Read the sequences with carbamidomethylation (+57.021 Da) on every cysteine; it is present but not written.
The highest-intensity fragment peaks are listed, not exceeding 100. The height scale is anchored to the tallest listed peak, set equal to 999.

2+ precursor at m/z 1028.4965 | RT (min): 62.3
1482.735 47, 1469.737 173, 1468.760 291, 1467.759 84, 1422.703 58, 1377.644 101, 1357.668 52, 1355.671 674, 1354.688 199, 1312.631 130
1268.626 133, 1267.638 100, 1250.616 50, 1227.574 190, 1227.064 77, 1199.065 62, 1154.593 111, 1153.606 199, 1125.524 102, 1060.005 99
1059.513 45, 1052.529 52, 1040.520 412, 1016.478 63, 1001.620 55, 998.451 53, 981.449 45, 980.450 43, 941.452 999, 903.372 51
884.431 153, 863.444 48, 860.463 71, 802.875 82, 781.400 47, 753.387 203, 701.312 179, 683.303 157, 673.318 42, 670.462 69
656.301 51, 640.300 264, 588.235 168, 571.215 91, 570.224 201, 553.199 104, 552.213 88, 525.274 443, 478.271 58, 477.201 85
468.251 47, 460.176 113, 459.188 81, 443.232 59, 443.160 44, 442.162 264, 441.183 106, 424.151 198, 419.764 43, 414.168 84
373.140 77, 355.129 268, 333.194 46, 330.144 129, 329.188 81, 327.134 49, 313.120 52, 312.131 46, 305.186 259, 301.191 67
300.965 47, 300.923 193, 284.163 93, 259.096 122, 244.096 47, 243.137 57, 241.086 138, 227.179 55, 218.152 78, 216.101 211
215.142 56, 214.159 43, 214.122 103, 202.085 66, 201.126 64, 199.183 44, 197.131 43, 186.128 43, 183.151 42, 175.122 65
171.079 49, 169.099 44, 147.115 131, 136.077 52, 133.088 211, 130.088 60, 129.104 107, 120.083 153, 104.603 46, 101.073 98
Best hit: EENSQISN[Deamidated]LVGMLDGYSAK (confidence 98%)
PTMs: deamidation on N8 | Chemical formula: C86H138N22O34S | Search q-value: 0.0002
Labelled peaks: 941.452 [y9] | 1355.671 [y13] | 525.274 [y5] | 1040.520 [y10] | 1468.760 [y14] | 355.129 [b3-H2O] | 442.162 [b4-H2O] | 640.300 [y6] | 305.186 [y3] | 216.101 [SQ internal] | 753.387 [y7] | 570.224 [b5-H2O] | 1153.606 [y11] | 588.235 [b5] | 683.303 [b6-H2O] | 884.431 [y8] | 241.086 [b2-H2O] | 1268.626 [y12] | 147.115 [y1] | 330.144 [NSQ internal] | 259.096 [b2] | 460.176 [b4] | 129.104 [y1-H2O] | 101.073 [immonium Q] | 459.188 [ENSQ internal] | 329.188 [SQI internal] | 218.152 [y2] | 373.140 [b3] | 202.085 [NS internal] | 201.126 [y2-NH3] | 130.088 [y1-NH3] | 443.232 [NSQI internal] | 998.451 [b9-H2O] | 136.077 [immonium Y] | 903.372 [b8] | 1250.616 [y12-H2O] | 468.251 [y4] | 244.096 [EN internal]

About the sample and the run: Recorded for this sample: material: bacterial cells; medium: meat simulation medium; time: exponential growth phase. Cleavage enzyme: trypsin. Acquisition details: instrument Q Exactive HF-X, fragmentation HCD.